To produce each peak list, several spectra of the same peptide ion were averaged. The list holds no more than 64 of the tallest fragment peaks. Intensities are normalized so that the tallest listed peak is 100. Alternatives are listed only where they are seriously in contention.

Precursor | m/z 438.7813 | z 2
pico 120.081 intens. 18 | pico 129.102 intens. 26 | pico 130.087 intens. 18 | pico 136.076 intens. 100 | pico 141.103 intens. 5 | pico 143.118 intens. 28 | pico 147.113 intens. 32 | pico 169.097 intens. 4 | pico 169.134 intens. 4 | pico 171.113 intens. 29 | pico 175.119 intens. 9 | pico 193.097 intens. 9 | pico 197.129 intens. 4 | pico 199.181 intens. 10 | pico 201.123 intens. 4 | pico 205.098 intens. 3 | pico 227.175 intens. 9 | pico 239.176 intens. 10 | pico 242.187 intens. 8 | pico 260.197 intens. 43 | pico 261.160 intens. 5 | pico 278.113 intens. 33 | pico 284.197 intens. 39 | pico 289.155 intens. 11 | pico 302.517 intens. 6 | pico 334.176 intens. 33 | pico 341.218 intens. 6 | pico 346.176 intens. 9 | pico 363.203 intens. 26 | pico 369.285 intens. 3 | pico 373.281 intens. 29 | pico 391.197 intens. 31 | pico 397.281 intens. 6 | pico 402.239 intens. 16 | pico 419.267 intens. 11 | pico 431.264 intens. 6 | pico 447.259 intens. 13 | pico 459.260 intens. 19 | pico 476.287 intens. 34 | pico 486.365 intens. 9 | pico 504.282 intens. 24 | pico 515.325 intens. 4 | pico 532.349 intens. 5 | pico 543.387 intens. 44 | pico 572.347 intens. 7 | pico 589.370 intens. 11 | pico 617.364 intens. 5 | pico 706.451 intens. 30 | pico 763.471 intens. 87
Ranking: {"LGYGLLLK": "99%"}
Mods: none
Calculated monoisotopic mass: 875.5480 Da
Intensity explained: 81%
From protein: Cytochrome bd-I ubiquinol oxidase subunit 1 (cydA, P0ABJ9)
Position in protein: 351-358
Peak identities: 129.10 (y1-H2O), 130.09 (y1-NH3), 136.08 (Imm-Y), 143.12 (a2), 147.11 (y1), 171.11 (b2), 199.18 (int. LL-CO), 227.18 (int. LL), 242.19 (y2-H2O), 260.20 (y2), 278.11 (int. GYG), 284.20 (int. GLL), 334.18 (b3), 363.20 (a4), 373.28 (y3), 391.20 (b4), 397.28 (int. GLLL), 447.26 (int. YGLL), 476.29 (a5), 486.37 (y4), 504.28 (b5), 543.39 (y5), 589.37 (a6), 617.36 (b6), 706.45 (y6), 763.47 (y7)

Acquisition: Source species: Escherichia coli. Spectra were acquired by HCD fragmentation.